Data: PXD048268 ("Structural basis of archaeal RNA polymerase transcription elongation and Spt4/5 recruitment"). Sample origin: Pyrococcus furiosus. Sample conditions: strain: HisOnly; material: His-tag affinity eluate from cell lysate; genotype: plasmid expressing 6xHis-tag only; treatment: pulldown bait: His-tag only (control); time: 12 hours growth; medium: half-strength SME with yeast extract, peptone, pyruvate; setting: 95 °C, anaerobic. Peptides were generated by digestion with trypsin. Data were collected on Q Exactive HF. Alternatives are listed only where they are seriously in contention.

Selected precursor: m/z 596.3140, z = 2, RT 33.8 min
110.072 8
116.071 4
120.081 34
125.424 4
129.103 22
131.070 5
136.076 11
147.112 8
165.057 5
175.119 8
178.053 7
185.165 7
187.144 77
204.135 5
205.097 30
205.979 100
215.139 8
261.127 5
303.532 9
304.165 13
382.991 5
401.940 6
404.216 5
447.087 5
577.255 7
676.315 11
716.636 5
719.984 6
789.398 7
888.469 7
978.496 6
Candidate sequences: {"FGVVIVDEEGK": "90%"}
PTMs: none; Chemical formula: C54H86N12O18; Monoisotopic mass: 1190.6183 Da; Error: -4.1 ppm; Bonds covered: 6 of 10; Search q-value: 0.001; Protein's organism: Pyrococcus furiosus; Observed mass: 1190.613 Da; Residues whose order the peaks leave open: F1-G2, V6-E9
Marked peaks: 147.112 is y1, 204.135 is y2, 676.315 is y6, 789.398 is y7, 888.469 is y8, 205.097 is b2, 304.165 is b3, 129.103 is y1-18, 120.081 is imm(F)